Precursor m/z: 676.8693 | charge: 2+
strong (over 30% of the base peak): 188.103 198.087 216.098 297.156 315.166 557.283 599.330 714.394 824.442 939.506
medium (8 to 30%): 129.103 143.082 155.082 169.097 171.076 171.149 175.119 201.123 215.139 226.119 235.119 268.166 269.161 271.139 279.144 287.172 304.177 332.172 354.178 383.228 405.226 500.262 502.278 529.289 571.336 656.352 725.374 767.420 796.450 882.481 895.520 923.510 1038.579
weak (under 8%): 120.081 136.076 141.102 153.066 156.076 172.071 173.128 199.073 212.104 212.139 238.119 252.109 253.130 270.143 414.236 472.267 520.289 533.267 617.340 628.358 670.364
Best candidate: NTVVGPAPPHPAVP - firm, 99%
Chemical formula: C62H97N17O17
Monoisotopic mass: 1351.7248 Da
Error: -0.6 ppm
Bond coverage: 9 of 13
Observed mass: 1351.724 Da
Order taken from the database: N1-T2, P6-A7, P11-A12, V13-P14
Marked peaks: 216.098 b2; 714.394 y7; 297.156 b3-H2O; 198.087 b2-H2O; 315.166 b3; 599.330 int. PPHPAV; 188.103 a2; 939.506 y10; 500.262 int. PAPPH; 332.172 int. PPH; 1038.579 y11; 169.097 int. PA; 287.172 a3; 502.278 int. PHPAV; 235.119 int. PH; 268.166 y3-H2O; 882.481 y9; 226.119 int. GPA; 155.082 int. GP; 215.139 y2; 383.228 y4; 201.123 int. TV; 405.226 int. HPAV; 520.289 y5; 617.340 y6; 199.073 b2-NH3; 173.128 int. TV-CO; 141.102 int. PA-CO; 414.236 b4

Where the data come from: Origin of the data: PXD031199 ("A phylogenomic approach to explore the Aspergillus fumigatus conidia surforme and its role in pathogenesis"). Conditions of this sample: material: conidial surface peptides (trypsin shaving); medium: potato dextrose agar. The protease used was trypsin. Which instrument? Q Exactive HF.